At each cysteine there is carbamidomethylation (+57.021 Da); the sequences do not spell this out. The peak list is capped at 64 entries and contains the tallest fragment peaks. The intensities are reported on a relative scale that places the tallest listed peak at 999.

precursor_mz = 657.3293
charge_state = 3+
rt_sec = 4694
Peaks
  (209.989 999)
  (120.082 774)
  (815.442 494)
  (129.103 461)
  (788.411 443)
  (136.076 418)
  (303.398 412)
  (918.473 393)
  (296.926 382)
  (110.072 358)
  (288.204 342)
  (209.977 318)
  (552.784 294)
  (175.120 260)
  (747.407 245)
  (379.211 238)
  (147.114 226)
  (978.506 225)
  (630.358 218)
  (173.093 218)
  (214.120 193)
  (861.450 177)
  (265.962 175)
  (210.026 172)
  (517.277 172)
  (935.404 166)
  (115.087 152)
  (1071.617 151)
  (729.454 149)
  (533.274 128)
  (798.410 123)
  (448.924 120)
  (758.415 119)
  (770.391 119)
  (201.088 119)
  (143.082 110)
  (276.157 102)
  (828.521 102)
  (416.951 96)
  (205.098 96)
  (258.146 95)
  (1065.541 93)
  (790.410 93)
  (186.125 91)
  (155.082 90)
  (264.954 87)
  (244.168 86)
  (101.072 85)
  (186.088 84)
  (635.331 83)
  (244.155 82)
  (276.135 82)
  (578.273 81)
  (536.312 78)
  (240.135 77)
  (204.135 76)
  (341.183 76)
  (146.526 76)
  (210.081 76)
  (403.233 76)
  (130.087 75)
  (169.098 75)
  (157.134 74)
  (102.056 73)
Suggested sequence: AEKEKNEYYGQLNDLR (99%)
PTMs: none | Calculated monoisotopic mass: 1968.9541 Da | Mass error: +6.1 ppm | Intensity explained: 24% | Cleavages seen: 9 of 15 | Measured neutral mass: 1968.966 Da | Order not fixed by the main ion series: A1-E2, K3-Y8
Annotated peaks:
ion	m/z
imm. Q	101.072
imm. E	102.056
imm. Y	136.076
a2	173.093
y1	175.120
b2	201.088
y2	288.204
y3	403.233
y4	517.277
b9^2	578.273
y5	630.358
y6	758.415
y7-17	798.410
y7	815.442
y8	978.506

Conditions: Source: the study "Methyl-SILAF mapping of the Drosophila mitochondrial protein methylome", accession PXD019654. The sample is from Drosophila melanogaster. Digestion was done with trypsin. Fragmented by HCD.